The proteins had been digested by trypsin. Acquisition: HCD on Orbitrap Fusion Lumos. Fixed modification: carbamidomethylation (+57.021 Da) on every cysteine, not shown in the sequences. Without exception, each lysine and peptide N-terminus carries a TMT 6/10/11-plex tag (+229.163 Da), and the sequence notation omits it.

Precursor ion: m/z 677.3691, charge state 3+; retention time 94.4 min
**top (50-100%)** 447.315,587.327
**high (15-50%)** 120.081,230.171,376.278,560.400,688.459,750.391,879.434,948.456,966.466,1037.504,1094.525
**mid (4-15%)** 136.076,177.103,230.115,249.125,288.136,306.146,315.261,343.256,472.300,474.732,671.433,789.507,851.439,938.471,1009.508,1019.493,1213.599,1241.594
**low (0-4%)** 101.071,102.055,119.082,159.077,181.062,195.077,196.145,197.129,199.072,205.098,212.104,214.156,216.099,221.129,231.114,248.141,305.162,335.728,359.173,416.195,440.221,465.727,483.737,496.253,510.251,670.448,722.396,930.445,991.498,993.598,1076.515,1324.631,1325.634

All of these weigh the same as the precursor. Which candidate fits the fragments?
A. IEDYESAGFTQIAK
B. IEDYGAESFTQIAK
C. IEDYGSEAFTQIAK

A
Counting the matched b and y ions gives 16 for A, 12 for B and 12 for C.

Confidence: 99%
Matched peaks: 101.071 imm. Q | 102.055 imm. E | 120.081 imm. F | 136.076 imm. Y | 159.077 internal-SA | 177.103 internal-GF-CO | 205.098 internal-GF | 212.104 internal-TQ-H2O | 216.099 internal-SAG | 221.129 internal-FT-CO | 230.115 internal-TQ | 230.171 tag ion | 231.114 internal-FT-H2O | 249.125 internal-FT | 288.136 internal-GFT-H2O | 306.146 internal-GFT | 315.261 a1 | 343.256 b1 | 376.278 y1 | 447.315 y2 | 472.300 b2 | 560.400 y3 | 587.327 b3 | 670.448 y4-H2O | 671.433 y4-NH3 | 688.459 y4 | 722.396 y11 2+ | 750.391 b4 | 789.507 y5 | 851.439 a5 | 879.434 b5 | 938.471 a6 | 948.456 b6-H2O | 966.466 b6 | 993.598 y7 | 1009.508 a7 | 1019.493 b7-H2O | 1037.504 b7 | 1076.515 b8-H2O | 1094.525 b8 | 1213.599 a9 | 1241.594 b9 | 1324.631 b10-H2O | 1325.634 b10-H2O isotope